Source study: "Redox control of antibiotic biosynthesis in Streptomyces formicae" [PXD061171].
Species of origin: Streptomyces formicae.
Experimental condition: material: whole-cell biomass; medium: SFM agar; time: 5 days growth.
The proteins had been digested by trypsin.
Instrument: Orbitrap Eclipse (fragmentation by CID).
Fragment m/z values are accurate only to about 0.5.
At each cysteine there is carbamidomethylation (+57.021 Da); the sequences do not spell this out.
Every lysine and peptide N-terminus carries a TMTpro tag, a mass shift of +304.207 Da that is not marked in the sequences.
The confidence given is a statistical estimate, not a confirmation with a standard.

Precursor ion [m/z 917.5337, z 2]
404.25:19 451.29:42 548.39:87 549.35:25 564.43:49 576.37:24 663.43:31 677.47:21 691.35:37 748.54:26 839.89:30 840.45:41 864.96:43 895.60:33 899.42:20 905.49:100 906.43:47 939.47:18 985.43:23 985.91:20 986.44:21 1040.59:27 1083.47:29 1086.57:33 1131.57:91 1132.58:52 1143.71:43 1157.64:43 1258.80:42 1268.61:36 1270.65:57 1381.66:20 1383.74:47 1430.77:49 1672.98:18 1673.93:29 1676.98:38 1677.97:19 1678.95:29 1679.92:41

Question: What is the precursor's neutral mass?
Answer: Applying (m/z − 1.00728) × 2 yields 1833.053 Da.

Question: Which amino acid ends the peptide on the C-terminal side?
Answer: Lysine, symbol K.

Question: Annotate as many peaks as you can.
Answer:
y(1)	451.29
y(2)	564.43
y(3)	677.47
y(4)	748.54
y(5)	895.60
y(7)	1143.71
y(8)	1258.80
y(10)	1430.77
b(1)	404.25
b(3)	576.37
b(4)	691.35
b(6)	939.47
b(7)	1086.57
b(8)	1157.64
b(9)	1270.65
b(10)	1383.74
a(3)	548.39

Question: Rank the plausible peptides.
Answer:
1. VGDDTFFAILK, near certain